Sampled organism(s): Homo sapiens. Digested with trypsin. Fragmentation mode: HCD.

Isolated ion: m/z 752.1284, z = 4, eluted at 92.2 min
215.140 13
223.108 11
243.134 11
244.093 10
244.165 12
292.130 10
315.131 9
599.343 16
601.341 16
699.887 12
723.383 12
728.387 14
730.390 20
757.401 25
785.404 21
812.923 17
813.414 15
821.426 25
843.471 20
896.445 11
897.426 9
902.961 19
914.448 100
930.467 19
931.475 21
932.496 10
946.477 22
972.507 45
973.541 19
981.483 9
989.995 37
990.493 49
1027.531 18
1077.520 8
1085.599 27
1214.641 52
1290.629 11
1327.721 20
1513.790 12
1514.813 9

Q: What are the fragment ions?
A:
244.165 y2 +PK
601.341 y5 +NSR
730.390 y6 +E
843.471 y7 +L
972.507 y8 +E
1085.599 y9 +I
1214.641 y10 +E
1327.721 y11 +I
699.887 y12²⁺ +A
1513.790 y13 +D
757.401 y13²⁺
821.426 y14²⁺ +Q
902.961 y15²⁺ +Y
946.477 y16²⁺ +S
989.995 y17²⁺ +S
599.343 b5
728.387 b6 +E
785.404 b7 +G
914.448 b8 +E
1027.531 b9 +I
896.445 b16²⁺
812.923 y14-NH3²⁺
981.483 y17-NH3²⁺
897.426 b8-NH3
215.140 LE-CO internal
243.134 LE internal
244.093 QD internal
292.130 YQ internal
315.131 QDA internal
990.493 y17²⁺ M+1

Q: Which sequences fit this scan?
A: KLEEVEGEISSYQDAIEIELENSRPK (confidence 0.99)